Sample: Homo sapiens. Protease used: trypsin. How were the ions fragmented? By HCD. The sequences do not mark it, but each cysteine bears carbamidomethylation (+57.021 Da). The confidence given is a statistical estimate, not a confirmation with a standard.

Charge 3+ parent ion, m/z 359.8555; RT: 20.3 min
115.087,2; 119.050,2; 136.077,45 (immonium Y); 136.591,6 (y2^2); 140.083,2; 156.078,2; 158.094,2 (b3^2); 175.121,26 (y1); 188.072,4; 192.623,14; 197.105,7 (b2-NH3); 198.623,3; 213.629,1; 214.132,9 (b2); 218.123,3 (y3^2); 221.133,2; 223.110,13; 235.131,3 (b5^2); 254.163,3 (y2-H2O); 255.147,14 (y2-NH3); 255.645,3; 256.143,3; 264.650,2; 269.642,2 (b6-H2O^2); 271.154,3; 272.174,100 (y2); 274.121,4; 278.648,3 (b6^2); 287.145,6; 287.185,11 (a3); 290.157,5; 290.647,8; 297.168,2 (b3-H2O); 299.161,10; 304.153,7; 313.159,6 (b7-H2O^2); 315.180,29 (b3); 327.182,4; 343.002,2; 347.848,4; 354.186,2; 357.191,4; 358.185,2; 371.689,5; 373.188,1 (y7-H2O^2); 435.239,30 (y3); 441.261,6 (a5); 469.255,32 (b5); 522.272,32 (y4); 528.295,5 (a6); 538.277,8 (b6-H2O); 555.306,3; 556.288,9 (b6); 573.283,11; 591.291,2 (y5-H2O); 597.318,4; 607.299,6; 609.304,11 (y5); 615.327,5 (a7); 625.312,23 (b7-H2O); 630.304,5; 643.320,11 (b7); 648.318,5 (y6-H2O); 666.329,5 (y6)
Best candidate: GRTPGSSYPR
Estimated confidence: very high, 99%
Formula: C45H72N16O15
Precursor error: +7.7 ppm
Cleavages seen: 8 of 9
From protein: E3 ubiquitin-protein ligase RNF25 (RNF25, Q96BH1)
Location: 425-434
Organism: Homo sapiens
Precursor neutral mass: 1076.545 Da
Residues whose order the peaks leave open: G1-R2